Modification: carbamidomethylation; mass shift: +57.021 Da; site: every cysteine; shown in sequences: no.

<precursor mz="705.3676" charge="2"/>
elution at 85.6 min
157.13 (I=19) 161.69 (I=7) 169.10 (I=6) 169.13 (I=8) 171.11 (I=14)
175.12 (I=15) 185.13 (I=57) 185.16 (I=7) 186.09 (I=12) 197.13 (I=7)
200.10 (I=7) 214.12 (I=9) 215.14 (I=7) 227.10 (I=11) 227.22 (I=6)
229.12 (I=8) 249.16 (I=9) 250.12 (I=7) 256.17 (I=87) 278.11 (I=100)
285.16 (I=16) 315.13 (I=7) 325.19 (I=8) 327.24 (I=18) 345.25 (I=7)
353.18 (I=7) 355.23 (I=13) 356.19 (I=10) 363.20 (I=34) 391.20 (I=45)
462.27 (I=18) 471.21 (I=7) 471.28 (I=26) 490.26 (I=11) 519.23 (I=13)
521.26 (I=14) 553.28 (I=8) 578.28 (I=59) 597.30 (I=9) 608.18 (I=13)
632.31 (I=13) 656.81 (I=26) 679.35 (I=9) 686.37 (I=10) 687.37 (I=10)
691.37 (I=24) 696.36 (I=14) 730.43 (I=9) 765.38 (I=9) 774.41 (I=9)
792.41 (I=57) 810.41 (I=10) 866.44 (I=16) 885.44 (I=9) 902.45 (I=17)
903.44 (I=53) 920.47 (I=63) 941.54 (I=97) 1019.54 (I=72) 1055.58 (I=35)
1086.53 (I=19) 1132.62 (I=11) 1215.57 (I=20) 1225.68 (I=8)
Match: GGYLVQTLGGTSEK
ID confidence: 0.99
Lower-ranked matches: none
PTMs: none | Bonds covered: 7 of 13 | Species: Aquifex aeolicus | Peptide ends: one end was not made by the enzyme | Stretches of unproven order: G1-Y3, G10-K14
Peak identities:
m/z 171.11: int. LG
m/z 197.13: int. TL-H2O
m/z 215.14: int. TL
m/z 250.12: a3
m/z 278.11: b3
m/z 363.20: a4
m/z 391.20: b4
m/z 490.26: b5
m/z 521.26: y5
m/z 578.28: y6
m/z 691.37: y7
m/z 696.36: precursor-H2O^2+
m/z 792.41: y8
m/z 902.45: y9-H2O
m/z 903.44: y9-NH3
m/z 920.47: y9
m/z 1019.54: y10
m/z 1132.62: y11

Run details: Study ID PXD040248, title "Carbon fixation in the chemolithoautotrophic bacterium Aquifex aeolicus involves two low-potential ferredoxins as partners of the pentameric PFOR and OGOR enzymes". Taxonomy: Aquifex aeolicus. Proteins were subjected to digestion with trypsin. MS2 spectra: HCD, acquired on Q Exactive.